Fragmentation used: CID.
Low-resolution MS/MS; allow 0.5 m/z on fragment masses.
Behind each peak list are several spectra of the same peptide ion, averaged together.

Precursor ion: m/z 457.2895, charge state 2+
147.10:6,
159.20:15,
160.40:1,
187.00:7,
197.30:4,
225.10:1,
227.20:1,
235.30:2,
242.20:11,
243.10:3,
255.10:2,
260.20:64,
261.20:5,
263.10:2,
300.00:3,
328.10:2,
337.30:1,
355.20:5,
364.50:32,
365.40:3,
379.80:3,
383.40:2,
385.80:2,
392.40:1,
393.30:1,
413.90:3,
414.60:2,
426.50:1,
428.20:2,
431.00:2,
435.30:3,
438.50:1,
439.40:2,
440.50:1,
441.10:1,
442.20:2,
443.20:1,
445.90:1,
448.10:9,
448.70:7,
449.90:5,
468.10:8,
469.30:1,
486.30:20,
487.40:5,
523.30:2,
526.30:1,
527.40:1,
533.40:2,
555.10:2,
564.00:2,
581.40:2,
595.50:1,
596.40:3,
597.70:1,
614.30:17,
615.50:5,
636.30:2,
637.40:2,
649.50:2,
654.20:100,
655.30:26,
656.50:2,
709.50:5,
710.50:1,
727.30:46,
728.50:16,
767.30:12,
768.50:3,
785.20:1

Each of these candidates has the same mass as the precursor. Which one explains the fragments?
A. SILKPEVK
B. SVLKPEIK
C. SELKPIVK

The answer is B.

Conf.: 99%
Fragment ions: {"y1": 147.10, "a2": 159.20, "b2": 187.00, "y2-H2O": 242.20, "y2": 260.20, "b3": 300.00, "y6++": 364.50, "y7++": 413.90, "precursor-H2O++": 448.10, "y4-H2O": 468.10, "y4-H2O iso1": 469.30, "y4": 486.30, "y4 iso1": 487.40, "y5-H2O": 596.40, "y5": 614.30, "b6-H2O": 636.30, "b6-NH3": 637.40, "b6": 654.20, "b6 iso1": 655.30, "y6-H2O": 709.50, "y6-H2O iso1": 710.50, "y6": 727.30, "b7": 767.30}